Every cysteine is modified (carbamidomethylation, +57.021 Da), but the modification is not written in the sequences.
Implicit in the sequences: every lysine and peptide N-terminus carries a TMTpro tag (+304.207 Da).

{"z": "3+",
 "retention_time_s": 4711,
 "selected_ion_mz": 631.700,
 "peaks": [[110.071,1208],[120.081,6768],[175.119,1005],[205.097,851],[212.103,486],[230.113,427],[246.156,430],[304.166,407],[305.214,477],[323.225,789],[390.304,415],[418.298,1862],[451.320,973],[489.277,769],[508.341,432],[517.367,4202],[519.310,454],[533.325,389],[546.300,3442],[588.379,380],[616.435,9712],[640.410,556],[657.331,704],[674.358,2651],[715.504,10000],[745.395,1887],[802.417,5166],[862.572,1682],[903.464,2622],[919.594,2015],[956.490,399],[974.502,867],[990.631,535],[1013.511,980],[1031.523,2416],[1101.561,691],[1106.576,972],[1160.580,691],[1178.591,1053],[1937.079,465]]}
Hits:
1. LVVVFGATGAQGGSVAR	99%
Modifications: only the fixed ones | Molecular formula: C78[13C]7H142N22[15N]2O24 | Explained intensity: 90% | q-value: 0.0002 | Order not fixed by the main ion series: G13-V15
Interpreted peaks:
m/z 120.081: immonium F
m/z 175.119: y1
m/z 205.097: int. FG
m/z 212.103: int. GAT-H2O
m/z 230.113: int. GAT
m/z 246.156: y2
m/z 304.166: int. VFG
m/z 305.214: intact tag
m/z 390.304: a1
m/z 418.298: b1
m/z 489.277: y5
m/z 517.367: b2
m/z 546.300: y6
m/z 616.435: b3
m/z 657.331: y7-NH3
m/z 674.358: y7
m/z 715.504: b4
m/z 745.395: y8
m/z 802.417: y9
m/z 862.572: b5
m/z 903.464: y10
m/z 919.594: b6
m/z 956.490: y11-H2O
m/z 974.502: y11
m/z 990.631: b7
m/z 1013.511: y12-H2O
m/z 1031.523: y12
m/z 1160.580: y13-H2O
m/z 1178.591: y13

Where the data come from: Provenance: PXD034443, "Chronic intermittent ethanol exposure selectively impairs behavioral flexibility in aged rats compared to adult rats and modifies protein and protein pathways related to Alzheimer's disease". The sample is from Rattus norvegicus. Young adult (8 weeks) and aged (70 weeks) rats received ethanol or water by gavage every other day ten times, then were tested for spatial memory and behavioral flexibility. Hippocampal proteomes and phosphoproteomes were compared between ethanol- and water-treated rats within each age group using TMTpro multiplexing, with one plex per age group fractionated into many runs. Sample details: material: hippocampus; time: young adult (8 weeks old at start); tmt mix: ethanol gavage and water gavage rats; fraction: 24. Proteins were digested with trypsin. Acquisition instrument: Q Exactive HF.